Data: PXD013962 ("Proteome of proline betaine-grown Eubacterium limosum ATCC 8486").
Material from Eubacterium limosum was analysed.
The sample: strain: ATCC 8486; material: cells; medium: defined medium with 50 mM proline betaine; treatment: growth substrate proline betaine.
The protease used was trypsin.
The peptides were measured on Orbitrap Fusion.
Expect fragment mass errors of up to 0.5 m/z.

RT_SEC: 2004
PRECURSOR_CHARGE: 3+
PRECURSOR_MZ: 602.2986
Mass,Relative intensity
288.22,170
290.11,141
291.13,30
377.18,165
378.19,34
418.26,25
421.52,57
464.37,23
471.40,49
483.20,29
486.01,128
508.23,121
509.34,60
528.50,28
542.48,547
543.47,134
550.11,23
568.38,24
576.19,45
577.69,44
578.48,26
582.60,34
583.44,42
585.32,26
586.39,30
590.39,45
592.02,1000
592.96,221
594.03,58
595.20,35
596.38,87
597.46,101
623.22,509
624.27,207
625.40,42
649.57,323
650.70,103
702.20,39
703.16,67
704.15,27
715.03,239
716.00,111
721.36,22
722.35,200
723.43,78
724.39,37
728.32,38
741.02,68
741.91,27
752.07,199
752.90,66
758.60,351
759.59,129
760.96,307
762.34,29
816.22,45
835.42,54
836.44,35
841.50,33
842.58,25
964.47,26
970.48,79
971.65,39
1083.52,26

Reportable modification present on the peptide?
The answer is no.

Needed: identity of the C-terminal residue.
R (arginine).

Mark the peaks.
y2: 290.11
y3: 377.18
y3+i: 378.19
y7^2: 418.26
b8^2: 486.01
y4: 508.23
b9^2: 542.48
b10^2: 592.02
y5: 623.22
y5+i: 624.27
b11^2: 649.57
b12^2: 715.03
y6: 722.35
y6+i: 723.43
b6: 728.32
b13^2: 758.60
y7: 835.42
y7+i: 836.44
b7: 841.50
y8: 964.47
b8: 970.48
b8+i: 971.65
b9: 1083.52

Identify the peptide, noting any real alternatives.
1. ERAEELLELVDMSDR (prob. 99%)

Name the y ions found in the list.
y2, y3, y4, y5, y6, y7 and y8.

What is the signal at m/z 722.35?
At m/z 722.35: y6, corresponding to the last 6 residues (VDMSDR), charge 1+.

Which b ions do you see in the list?
b6, b7, b8, b9, b10, b11, b12 and b13.

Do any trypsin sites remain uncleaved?
1 found, after R2.